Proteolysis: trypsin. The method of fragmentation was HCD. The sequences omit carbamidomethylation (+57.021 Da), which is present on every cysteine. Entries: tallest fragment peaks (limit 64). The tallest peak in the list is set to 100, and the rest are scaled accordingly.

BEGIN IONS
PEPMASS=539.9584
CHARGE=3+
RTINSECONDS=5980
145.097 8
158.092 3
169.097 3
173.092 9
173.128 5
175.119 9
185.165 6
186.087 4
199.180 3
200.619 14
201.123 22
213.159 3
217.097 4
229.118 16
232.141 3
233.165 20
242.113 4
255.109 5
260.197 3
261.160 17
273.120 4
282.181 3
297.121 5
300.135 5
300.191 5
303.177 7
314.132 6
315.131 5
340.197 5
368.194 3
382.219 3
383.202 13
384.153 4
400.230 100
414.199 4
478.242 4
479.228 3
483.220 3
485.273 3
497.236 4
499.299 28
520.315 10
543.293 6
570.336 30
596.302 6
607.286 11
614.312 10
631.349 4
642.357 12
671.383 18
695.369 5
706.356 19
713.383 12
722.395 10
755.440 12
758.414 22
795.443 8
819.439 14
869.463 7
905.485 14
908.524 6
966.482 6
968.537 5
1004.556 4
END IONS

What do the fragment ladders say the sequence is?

Precursor: m/z 539.9584; charge: 3+; neutral mass: 1616.853 Da.

y series, C-terminal residue first, counted from water plus a proton (19.018):
y1 175.119: +156.101 = R
y2 232.141: +57.022 = G
y3 303.177: +71.036 = A
y4 400.230: +97.053 = P
y5 499.299: +99.069 = V
y6 570.336: +71.037 = A
y7 671.383: +101.047 = T
y8 758.414: +87.031 = S
y9 905.485: +147.071 = F
y10 1004.556: +99.071 = V
From the end of the y ladder to the whole peptide (MH+): 613.30 = an open gap

b ions in order from the N-terminus, measured from a proton (1.007):
b2 229.118: +228.111 = a gap that fits D + L/I, or E + V, or M + P (order open)
b4 414.199: +185.081 = a gap that fits A + N, or G + Q (order open)
b6 614.312: +200.113 = a gap that fits L/I + S, or T + V (order open)
b7 713.383: +99.071 = V

Sequence with mass gaps: [228.111 Da][185.081 Da][200.113 Da]VFSTAVPAGR.

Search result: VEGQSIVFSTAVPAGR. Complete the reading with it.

Gap 228.111 -> VE (228.111)
Gap 185.081 -> GQ (185.080)
Gap 200.113 -> SI (200.116)
Its calculated mass is 1616.852 Da, and the precursor gives 1616.853.

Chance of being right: 99%
What each peak is: 175.119 is y1; 232.141 is y2; 303.177 is y3; 400.230 is y4; 200.619 is y4++; 499.299 is y5; 570.336 is y6; 671.383 is y7; 758.414 is y8; 905.485 is y9; 1004.556 is y10; 229.118 is b2; 414.199 is b4; 614.312 is b6; 713.383 is b7; 158.092 is y1-NH3; 382.219 is y4-H2O; 383.202 is y4-NH3; 483.220 is b5-H2O; 596.302 is b6-H2O; 201.123 is a2; 145.097 is int. TA-CO; 169.097 is int. PA; 173.092 is int. TA; 185.165 is int. IV-CO; 186.087 is int. GQ; 213.159 is int. IV; 255.109 is int. GQS-H2O; 273.120 is int. GQS; 282.181 is int. SIV-H2O; 297.121 is int. EGQ-H2O; 300.191 is int. SIV; 315.131 is int. EGQ